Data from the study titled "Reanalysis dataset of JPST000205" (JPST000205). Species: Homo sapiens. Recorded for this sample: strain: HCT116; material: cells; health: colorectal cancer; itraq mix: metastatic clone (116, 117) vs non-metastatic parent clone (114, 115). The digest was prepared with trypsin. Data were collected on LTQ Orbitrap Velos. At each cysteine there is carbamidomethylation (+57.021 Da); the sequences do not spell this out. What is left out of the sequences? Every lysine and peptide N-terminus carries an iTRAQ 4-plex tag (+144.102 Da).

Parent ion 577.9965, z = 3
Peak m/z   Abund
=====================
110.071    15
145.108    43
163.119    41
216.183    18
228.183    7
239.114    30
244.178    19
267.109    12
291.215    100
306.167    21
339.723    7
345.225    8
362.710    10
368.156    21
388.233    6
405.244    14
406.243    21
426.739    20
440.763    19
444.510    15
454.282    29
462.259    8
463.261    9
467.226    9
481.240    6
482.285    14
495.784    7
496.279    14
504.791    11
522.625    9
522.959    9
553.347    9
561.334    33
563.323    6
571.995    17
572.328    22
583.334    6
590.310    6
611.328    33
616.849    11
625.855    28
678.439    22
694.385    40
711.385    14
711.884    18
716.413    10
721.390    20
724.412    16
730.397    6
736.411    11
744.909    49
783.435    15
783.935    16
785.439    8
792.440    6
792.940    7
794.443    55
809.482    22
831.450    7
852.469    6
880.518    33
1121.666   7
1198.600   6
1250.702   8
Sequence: VTHELQAMKDK
Confidence: 99%
Modified residues: only the fixed ones
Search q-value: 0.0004
Order taken from the database: none
Fragment matches:
110.071: immonium H
145.108: intact tag
216.183: a1
239.114: int(TH)
244.178: b1
267.109: int(HE)
291.215: y1
306.167: b4²⁺
339.723: y3²⁺
345.225: b2
362.710: b5²⁺
368.156: int(THE)
388.233: y2-H2O
405.244: y4²⁺
406.243: y2
426.739: b6²⁺
440.763: y5²⁺
462.259: b7²⁺
463.261: y9³⁺
481.240: int(THEL)
482.285: b3
495.784: y6-H2O²⁺
496.279: y6-NH3²⁺
504.791: y6²⁺
561.334: y7²⁺
571.995: parent-H2O³⁺
572.328: parent-NH3³⁺
583.334: a4
590.310: int(AMKD)
611.328: b4
616.849: y8-H2O²⁺
625.855: y8²⁺
678.439: y3
694.385: y9²⁺
721.390: b10²⁺
724.412: b5
744.909: y10²⁺
809.482: y4
852.469: b6
880.518: y5
1121.666: y7
1250.702: y8